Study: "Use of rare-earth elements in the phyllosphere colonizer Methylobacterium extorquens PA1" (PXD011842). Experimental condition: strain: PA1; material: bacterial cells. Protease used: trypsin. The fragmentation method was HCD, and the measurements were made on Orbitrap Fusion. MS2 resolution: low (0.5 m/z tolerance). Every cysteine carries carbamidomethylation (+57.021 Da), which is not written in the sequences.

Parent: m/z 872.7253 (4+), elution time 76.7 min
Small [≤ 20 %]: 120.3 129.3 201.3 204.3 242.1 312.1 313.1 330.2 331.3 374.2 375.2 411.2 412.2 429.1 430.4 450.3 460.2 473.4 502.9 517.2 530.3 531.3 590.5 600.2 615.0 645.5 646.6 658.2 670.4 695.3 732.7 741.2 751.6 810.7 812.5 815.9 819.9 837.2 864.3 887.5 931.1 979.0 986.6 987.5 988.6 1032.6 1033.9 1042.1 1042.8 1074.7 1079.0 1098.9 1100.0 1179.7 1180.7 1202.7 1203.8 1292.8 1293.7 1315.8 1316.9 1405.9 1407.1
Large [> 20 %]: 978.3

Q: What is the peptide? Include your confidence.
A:
  (-17.03)-QGLSRPEAPLFLIKPANTFRPSGASVAVPEAAGR (99%)

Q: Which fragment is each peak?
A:
978.3 y20²⁺
1292.8 b12
312.1 b6²⁺
1032.6 b10
1042.1 y21²⁺
590.5 b11²⁺
1098.9 y22²⁺
1202.7 b22²⁺
1179.7 b11
1405.9 b13
374.2 y4
120.3 imm(F)
1293.7 b12 M+1
837.2 y17²⁺